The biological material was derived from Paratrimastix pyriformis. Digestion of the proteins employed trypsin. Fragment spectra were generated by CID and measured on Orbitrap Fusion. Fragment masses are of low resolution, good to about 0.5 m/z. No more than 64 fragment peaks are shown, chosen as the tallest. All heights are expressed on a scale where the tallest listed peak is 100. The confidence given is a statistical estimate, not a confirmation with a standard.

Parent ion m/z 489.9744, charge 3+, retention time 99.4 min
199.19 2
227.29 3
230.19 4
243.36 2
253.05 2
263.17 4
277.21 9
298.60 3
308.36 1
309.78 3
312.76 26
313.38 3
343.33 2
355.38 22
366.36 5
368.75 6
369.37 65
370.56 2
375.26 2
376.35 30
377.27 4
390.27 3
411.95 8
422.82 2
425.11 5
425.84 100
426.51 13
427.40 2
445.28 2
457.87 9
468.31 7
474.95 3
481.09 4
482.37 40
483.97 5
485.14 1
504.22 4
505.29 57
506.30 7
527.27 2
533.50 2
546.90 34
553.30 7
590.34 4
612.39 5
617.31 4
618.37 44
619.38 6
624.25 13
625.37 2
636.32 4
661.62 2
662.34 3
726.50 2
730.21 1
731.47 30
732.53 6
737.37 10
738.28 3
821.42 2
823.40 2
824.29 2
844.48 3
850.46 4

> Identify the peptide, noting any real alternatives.
1. [TMT6plex]-WHAILLEK[TMT6plex] (99%)

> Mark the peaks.
- b2++, 277.21
- b3++, 312.76
- y4++, 366.36
- b4++, 369.37
- y1, 376.35
- y1 13C, 377.27
- y5++, 422.82
- b5++, 425.84
- b6++, 482.37
- y2, 505.29
- y2 13C, 506.30
- b7++, 546.90
- b2, 553.30
- y3, 618.37
- y3 13C, 619.38
- b3, 624.25
- b3 13C, 625.37
- y4, 731.47
- y4 13C, 732.53
- b4, 737.37
- b4 13C, 738.28
- y5, 844.48
- b5, 850.46

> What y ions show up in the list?
y1, y2, y3, y4 and y5.

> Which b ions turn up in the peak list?
b2, b3, b4, b5, b6 and b7.

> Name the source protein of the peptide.
Actin-related protein 2/3 complex subunit 5 (PAPYR_9074, A0ABQ8UDB2), residues 110 to 117.

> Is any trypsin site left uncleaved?
It has none.